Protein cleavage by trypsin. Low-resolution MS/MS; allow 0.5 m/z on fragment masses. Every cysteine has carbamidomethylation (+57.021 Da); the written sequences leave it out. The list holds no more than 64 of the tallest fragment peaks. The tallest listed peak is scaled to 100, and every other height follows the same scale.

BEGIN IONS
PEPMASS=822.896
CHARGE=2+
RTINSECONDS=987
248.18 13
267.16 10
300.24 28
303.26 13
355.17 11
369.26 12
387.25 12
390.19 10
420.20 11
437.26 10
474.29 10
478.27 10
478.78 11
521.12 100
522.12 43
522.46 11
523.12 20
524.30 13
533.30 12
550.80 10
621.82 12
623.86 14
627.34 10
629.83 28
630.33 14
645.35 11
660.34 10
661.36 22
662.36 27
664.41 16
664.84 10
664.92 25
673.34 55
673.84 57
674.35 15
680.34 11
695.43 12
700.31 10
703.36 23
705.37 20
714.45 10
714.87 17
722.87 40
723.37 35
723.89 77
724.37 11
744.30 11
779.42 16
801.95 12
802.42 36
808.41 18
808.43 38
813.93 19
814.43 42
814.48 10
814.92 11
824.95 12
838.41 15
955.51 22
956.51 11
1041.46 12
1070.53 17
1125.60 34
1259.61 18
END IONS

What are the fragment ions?
303.26	y2
533.30	y4
661.36	y5
808.43	y6
955.51	y7
478.27	y7^2+
1070.53	y8
629.83	y10^2+
673.34	y11^2+
722.87	y12^2+
779.42	y13^2+
300.24	b3
387.25	b4
474.29	b5
369.26	b4-H2O
662.36	a7
813.93	precursor-H2O^2+
956.51	y7 M+1

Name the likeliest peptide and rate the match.
SLVSSTDFFQDDRK (99%)

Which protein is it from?
VPS10 homolog 1 (VTH1, P40438), residues 885 to 898 (not unique: other genes encoding it, 1).

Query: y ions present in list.
y2, y4, y5, y6, y7, y8, y10, y11, y12 and y13.

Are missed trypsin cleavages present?
Cleavage did not occur after R13; the total is 1.